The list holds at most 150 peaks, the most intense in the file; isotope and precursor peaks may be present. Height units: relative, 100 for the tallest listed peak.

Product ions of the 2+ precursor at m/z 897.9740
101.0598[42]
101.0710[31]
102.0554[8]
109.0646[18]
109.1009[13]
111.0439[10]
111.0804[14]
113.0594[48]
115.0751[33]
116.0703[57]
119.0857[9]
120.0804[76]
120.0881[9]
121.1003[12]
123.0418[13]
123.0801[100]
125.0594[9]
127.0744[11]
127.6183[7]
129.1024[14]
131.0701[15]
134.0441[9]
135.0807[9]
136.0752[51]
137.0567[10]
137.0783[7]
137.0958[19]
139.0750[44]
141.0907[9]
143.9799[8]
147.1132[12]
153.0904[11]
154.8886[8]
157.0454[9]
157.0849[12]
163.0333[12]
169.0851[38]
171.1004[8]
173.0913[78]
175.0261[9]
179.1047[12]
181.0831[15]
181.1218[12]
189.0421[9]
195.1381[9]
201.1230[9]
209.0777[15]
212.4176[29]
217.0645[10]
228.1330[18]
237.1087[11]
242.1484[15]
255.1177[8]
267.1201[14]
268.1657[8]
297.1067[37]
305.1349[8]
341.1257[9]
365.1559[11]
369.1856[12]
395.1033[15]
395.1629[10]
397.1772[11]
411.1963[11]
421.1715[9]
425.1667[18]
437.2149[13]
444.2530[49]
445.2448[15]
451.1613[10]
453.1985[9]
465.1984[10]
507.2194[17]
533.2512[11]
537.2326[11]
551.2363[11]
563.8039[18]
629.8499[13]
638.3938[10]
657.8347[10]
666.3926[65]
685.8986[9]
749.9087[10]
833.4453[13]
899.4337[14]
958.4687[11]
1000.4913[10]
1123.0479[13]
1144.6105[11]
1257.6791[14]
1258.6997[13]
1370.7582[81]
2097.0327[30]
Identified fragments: y1 at 134.0441 | y2 at 297.1067 | y3 at 425.1667 | y14++ at 833.4453 | b6 at 666.3926 | b10 at 1144.6105 | b11 at 1257.6791 | b12 at 1370.7582 | b12++ at 685.8986 | b13++ at 749.9087 | b10-H2O++ at 563.8039 | a1 at 102.0554 | a6 at 638.3938 | LGP internal at 268.1657 | immonium Q at 101.0710 | immonium F at 120.0804 | immonium Y at 136.0752 | immonium Y M+1 at 137.0783
First choice: ERLGPIPFFSLLQYD - 0.99
Chemical formula: C86H127N19O23; Bonds covered: 7 of 14; From protein: Adenine phosphoribosyltransferase (Aprt, P08030); Location: 166-180; Organism: Mus musculus; Measured neutral mass: 1793.933 Da; Residues whose order the peaks leave open: R2-I6, P7-S10

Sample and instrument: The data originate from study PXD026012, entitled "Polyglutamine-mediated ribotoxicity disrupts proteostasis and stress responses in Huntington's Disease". Species in the dataset: Homo sapiens and Mus musculus. The study asks how polyglutamine-expanded huntingtin disrupts translation, leading to ribosome pausing, collisions and eIF5A depletion in Huntington's disease models. Proteomics was done on isolated polysomes, including RNase-digested polysomes, and on detergent-resistant aggregate fractions from HD mouse brain and cultured cells. The sample: method: HCD, Orbitrap MS/MS peak list (MaxQuant). Proteins were digested with trypsin. Peaks come from MaxQuant's processed lists, in which most multiply charged fragments are given as 1+.